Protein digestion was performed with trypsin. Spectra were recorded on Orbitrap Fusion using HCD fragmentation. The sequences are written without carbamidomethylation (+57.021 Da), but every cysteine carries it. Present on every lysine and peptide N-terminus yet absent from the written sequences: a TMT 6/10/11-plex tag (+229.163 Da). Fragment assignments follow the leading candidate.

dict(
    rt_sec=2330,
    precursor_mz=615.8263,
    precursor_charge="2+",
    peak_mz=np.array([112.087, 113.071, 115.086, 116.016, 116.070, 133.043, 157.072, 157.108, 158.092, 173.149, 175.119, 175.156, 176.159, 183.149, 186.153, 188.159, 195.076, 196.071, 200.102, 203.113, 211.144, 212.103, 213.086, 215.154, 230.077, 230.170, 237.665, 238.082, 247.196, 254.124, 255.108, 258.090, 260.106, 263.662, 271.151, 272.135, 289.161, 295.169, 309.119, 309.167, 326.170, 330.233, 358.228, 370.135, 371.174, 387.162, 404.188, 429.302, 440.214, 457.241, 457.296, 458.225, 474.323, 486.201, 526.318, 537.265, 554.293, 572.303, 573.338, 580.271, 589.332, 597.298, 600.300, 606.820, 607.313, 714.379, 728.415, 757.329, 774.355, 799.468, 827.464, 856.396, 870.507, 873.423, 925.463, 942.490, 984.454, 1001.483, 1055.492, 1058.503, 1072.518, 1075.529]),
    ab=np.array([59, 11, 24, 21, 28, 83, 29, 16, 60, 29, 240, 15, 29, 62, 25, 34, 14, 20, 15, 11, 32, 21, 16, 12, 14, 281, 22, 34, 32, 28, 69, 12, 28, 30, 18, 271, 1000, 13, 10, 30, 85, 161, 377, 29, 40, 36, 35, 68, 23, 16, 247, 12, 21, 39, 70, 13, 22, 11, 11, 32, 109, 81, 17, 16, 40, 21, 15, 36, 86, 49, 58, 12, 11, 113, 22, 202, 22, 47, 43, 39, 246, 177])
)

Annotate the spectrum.
175.119 -> y(1) +R | 289.161 -> y(2) +N | 404.188 -> y(3) +D | 774.355 -> y(6) +CPL | 873.423 -> y(7) +V | 358.228 -> b(1) +Q | 457.296 -> b(2) +V | 714.379 -> b(4) +CP | 827.464 -> b(5) +L | 942.490 -> b(6) +D | 157.108 -> y(1)-H2O | 158.092 -> y(1)-NH3 | 271.151 -> y(2)-H2O | 272.135 -> y(2)-NH3 | 387.162 -> y(3)-NH3 | 597.298 -> y(5)-NH3 | 757.329 -> y(6)-NH3 | 856.396 -> y(7)-NH3 | 600.300 -> b(3)-NH3 | 925.463 -> b(6)-NH3 | 330.233 -> a(1) | 429.302 -> a(2) | 589.332 -> a(3) | 799.468 -> a(5) | 606.820 -> precursor-H2O^2 | 607.313 -> precursor-NH3^2 | 183.149 -> internal-PL-CO | 211.144 -> internal-PL | 230.077 -> internal-DN | 258.090 -> internal-CP | 260.106 -> internal-VC | 326.170 -> internal-PLD | 371.174 -> internal-CPL | 440.214 -> internal-PLDN | 486.201 -> internal-CPLD | 112.087 -> immonium R-NH3 | 133.043 -> immonium C(cam) | 230.170 -> tag ion

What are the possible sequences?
{"QVCPLDNR": 0.99}

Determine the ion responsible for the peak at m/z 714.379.
Peak m/z 714.379 -> b(4): the first 4 residues (QVCP), charge 1+.

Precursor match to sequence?
theoretical_mz=615.8267; error=-0.7 ppm.

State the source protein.
RING-box protein 1A (Roc1a, Q9W5E1), residues 92 to 99.